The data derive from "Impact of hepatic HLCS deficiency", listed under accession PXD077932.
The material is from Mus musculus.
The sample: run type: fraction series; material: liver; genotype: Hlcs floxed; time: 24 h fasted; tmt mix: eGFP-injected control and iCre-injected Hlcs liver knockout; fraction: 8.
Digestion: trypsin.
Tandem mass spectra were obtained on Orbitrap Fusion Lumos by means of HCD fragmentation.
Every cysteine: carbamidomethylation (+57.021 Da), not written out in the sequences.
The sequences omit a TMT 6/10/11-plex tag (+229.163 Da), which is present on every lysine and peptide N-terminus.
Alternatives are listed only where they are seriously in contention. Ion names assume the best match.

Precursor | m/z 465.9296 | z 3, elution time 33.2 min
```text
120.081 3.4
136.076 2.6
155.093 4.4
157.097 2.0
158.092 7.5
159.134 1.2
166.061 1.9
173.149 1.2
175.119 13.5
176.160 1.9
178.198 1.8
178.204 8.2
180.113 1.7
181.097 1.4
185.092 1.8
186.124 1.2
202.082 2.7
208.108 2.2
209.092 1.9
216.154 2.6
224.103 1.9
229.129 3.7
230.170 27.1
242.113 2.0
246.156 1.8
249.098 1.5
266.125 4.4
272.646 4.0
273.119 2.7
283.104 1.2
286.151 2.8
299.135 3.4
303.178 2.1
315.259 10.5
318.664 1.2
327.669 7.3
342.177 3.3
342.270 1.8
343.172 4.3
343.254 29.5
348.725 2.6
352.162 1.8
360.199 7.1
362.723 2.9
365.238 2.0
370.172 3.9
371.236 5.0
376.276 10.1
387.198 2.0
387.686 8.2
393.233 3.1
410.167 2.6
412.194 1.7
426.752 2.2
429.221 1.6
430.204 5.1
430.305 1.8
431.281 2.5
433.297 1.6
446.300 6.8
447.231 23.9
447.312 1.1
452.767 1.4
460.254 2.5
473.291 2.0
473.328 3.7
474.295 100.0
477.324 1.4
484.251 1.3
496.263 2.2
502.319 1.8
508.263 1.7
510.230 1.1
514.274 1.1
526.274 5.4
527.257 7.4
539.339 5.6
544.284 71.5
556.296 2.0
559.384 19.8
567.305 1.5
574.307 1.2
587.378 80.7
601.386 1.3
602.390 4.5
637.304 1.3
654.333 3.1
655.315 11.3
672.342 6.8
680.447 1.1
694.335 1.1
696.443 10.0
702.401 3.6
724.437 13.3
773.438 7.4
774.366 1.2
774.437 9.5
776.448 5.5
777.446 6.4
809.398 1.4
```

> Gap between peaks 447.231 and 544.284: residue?
The observed gap, 97.053, agrees with the residue mass of proline (P), 97.053.

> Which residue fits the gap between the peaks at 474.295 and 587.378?
Gap of 113.083 observed, consistent with residue mass 113.084 for leucine or isoleucine (L/I).

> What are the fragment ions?
474.30 b2; 587.38 b3; 544.28 y6; 343.25 b1; 230.17 tag ion; 447.23 y5; 559.38 a3; 175.12 y1; 724.44 b4; 655.32 y7-NH3; 315.26 a1; 696.44 a4; 158.09 y1-NH3; 327.67 y7-H2O++; 360.20 y4; 446.30 a2; 672.34 y7; 526.27 y6-H2O; 430.20 y5-NH3; 266.13 int HQ; 343.17 y4-NH3; 272.65 y6++; 370.17 int QPSG; 229.13 y2-NH3; 299.14 int PSGG; 654.33 y7-H2O; 362.72 b4++; 286.15 y3-NH3; 273.12 int SGGA; 202.08 int SGG; 460.25 p-NH3+++; 426.75 b5++; 303.18 y3; 157.10 int PS-CO; 242.11 int PSG; 224.10 int PSG-H2O; 185.09 int PS; 246.16 y2; 429.22 y5-H2O; 567.31 b9-NH3++; 809.40 y8

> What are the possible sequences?
IMIHQPSGGAR (0.99)

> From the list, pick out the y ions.
y1, y2, y3, y4, y5, y6, y7 and y8.

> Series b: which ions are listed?
b1, b2, b3, b4 and b5.